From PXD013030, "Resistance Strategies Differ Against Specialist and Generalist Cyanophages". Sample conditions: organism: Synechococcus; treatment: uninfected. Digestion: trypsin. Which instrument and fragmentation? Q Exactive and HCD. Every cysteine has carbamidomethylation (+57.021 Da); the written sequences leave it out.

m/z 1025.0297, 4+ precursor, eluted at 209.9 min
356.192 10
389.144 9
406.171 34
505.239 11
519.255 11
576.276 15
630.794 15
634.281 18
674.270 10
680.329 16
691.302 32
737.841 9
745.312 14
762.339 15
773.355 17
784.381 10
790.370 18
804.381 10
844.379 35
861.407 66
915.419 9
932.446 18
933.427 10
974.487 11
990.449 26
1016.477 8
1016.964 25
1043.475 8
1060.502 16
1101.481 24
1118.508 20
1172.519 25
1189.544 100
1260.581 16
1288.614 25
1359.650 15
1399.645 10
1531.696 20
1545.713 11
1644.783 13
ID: TQVSVVYENDKPVAIDTILISTQHTAEVAGISDEQGIR
Assignment confidence: possible, 50%
Lower-ranked matches: TQVSVVYENDKPVAIDTILISTQHTAEVAIGSDEQGIR (unlikely, 10%)
The order of two neighbouring residues is in doubt.
Neutral mass: 4096.090 Da
Labelled peaks (best match):
b10-NH3 1118.508
y9 974.487
y7 804.381